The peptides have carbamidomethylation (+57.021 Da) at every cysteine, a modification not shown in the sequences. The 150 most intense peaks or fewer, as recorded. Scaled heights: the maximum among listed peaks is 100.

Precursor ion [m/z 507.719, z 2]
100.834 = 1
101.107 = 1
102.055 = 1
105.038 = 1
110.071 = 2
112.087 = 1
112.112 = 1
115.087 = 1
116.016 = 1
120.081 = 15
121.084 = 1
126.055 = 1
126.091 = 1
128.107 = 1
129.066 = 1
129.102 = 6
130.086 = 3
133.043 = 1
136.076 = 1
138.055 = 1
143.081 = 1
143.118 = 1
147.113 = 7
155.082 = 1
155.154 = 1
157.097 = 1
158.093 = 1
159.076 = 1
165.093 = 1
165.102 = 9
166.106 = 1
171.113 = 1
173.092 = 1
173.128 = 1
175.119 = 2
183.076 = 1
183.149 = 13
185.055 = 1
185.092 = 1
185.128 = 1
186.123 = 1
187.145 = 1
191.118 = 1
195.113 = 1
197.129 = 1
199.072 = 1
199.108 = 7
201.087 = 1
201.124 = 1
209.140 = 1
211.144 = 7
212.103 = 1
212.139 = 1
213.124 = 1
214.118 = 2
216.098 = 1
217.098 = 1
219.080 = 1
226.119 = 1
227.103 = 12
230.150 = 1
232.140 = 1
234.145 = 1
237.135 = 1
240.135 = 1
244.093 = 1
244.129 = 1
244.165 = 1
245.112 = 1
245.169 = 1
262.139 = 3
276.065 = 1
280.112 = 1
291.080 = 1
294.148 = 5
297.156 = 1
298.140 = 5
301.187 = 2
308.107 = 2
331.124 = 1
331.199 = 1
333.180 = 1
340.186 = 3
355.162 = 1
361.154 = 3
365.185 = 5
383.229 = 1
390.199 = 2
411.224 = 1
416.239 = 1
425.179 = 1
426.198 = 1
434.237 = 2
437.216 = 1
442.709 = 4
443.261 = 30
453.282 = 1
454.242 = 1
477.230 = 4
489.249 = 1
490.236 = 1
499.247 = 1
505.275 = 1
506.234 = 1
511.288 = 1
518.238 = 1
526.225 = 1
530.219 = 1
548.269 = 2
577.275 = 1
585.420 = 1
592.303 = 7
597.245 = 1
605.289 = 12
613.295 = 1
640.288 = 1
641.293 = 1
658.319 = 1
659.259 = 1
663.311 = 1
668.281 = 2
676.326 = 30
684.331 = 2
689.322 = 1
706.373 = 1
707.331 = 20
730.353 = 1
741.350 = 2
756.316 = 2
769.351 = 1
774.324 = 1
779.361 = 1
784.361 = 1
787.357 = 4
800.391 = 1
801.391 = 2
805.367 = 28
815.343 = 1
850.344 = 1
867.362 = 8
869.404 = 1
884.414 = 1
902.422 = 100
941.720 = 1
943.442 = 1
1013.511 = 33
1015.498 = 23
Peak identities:
y(1) +R: 175.119
y(4) +TSA: 434.237
y(5) +A: 505.275
y(6) +S: 592.303
y(7) +D: 707.331
y(8) +C: 867.362
b(2) +FC: 308.107
y(1)-NH3: 158.093
y(7)-H2O: 689.322
y(8)-NH3: 850.344
y(8)-H2O++: 425.179
a(2): 280.112
Imm-R-NH3: 112.087
Imm-F: 120.081
Imm-C(cam): 133.043
Imm-F 13C: 121.084
Assignment: FCDSATSAR
Probability: 90%
Molecular formula: C40H63N13O16S
Share of listed intensity explained: 13%
Backbone bonds with an ion: 6 of 8
Precursor neutral mass: 1013.423 Da
Residues the ladder does not order: T6-A8

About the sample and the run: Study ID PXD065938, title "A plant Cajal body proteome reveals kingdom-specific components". The sample is from Nicotiana benthamiana. Sample conditions: material: leaf nuclear fractions and isolated Cajal bodies; extract: fluorescence-activated sorted nuclei and particles, crosslink reversed; method: label-free, Orbitrap Exploris 480, top20 HCD; pooled peak list. Digestion: trypsin. Peaks come from MaxQuant's processed lists, in which most multiply charged fragments are given as 1+.